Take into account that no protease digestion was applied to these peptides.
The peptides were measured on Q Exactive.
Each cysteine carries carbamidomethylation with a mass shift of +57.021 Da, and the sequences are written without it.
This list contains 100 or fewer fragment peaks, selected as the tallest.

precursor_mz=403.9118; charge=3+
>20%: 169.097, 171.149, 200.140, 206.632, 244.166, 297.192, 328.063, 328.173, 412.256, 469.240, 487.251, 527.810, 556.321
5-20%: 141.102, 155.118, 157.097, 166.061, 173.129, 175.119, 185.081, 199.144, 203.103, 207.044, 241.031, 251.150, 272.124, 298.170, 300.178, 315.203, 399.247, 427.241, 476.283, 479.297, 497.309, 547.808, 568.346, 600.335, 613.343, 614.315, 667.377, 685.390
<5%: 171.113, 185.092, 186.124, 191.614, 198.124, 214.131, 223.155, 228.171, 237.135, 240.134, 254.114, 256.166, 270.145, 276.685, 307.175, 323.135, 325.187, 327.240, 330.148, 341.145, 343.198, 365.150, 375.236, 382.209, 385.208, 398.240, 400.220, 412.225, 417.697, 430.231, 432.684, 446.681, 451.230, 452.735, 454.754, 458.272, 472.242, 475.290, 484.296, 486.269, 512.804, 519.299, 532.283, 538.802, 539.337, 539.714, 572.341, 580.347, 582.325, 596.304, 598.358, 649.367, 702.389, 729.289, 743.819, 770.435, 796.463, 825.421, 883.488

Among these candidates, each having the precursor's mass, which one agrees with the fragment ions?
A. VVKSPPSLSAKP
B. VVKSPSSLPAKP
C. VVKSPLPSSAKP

Option B.

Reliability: 99%
Ions assigned:
155.118 b3-H2O++
171.149 a2
199.144 b2
206.632 y4++
244.166 y2
254.114 int. SPS-H2O
256.166 b5++
272.124 int. SPS
297.192 y3-H2O
315.203 y3
327.240 b3
343.198 b7++
385.208 int. PSSL
398.240 precursor-NH3+++
400.220 int. KSPS
412.256 y4
580.347 b6-H2O
598.358 b6
667.377 b7-H2O
685.390 b7
796.463 y8
883.488 y9